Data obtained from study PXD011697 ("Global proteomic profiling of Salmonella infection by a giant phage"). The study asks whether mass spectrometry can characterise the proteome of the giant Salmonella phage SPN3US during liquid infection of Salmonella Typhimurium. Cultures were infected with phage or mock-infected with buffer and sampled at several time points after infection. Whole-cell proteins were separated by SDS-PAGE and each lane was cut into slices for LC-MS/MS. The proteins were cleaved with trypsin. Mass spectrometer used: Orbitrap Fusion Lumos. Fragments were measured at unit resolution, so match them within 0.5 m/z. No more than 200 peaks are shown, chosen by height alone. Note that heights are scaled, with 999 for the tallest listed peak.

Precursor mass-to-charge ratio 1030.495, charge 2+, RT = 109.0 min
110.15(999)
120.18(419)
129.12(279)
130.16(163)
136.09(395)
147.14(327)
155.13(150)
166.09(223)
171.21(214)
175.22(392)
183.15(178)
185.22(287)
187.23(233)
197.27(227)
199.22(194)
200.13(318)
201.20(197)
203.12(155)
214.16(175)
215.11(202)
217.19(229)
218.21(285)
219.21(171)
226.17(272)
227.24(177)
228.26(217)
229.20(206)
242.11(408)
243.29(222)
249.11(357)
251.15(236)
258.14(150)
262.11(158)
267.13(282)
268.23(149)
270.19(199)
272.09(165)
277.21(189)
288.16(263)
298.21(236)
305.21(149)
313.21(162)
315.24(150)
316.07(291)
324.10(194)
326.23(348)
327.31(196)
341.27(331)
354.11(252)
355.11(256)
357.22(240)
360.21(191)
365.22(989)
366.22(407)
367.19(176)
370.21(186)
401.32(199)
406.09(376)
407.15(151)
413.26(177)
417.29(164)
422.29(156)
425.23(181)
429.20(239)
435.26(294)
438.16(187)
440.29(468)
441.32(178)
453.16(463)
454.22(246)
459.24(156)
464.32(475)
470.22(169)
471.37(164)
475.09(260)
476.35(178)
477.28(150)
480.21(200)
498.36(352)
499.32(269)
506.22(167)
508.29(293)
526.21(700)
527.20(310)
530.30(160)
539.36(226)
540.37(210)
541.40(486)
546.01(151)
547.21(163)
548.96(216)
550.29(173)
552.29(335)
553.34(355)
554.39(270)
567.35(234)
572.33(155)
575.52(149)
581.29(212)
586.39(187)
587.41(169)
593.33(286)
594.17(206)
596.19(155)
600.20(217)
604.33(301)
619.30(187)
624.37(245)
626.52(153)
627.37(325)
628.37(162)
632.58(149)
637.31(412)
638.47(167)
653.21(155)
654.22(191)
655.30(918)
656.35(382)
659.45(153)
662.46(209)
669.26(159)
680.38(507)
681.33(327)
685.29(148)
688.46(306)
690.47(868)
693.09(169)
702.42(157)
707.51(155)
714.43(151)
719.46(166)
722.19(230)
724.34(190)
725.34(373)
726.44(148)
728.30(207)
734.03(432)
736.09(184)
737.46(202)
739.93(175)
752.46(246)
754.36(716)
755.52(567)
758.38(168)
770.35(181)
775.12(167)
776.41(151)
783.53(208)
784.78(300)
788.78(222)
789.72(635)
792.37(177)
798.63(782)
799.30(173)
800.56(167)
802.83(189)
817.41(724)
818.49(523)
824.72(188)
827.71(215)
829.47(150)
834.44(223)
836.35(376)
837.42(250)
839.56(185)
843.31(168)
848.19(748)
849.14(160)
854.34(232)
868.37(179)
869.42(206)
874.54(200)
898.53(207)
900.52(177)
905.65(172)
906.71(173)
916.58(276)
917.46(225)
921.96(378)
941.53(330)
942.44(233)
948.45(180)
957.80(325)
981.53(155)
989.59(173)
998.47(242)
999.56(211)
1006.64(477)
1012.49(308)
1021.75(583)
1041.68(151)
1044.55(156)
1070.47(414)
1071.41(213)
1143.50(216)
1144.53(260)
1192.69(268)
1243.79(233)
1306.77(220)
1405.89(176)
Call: TTGEHEVDFQVHSEVFAK [0.90]
PTMs: none
Molecular formula: C91H134N24O31
Bond coverage: 15 of 17
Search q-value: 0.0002
Measured neutral mass: 2058.975 Da
Order not fixed by the main ion series: G3-E4
What each peak is: 110.15 [imm(H)], 365.22 [y3], 655.30 [b6], 817.41 [y7], 754.36 [b7], 526.21 [b5], 1021.75 [precursor-18^2+], 680.38 [y6], 464.32 [y4], 120.18 [imm(F)], 637.31 [b6-18], 242.11 [b3-18], 175.22 [a2], 656.35 [b6 iso1], 836.35 [y14^2+], 147.14 [y1], 200.13 [y2-18], 527.20 [b5 iso1], 508.29 [b5-18], 593.33 [y5], 218.21 [y2], 129.12 [y1-18], 916.58 [y8], 1144.53 [b10], 998.47 [b9-18], 898.53 [y8-18], 869.42 [b8], 638.47 [b6-18 iso1], 1044.55 [y9], 203.12 [b2]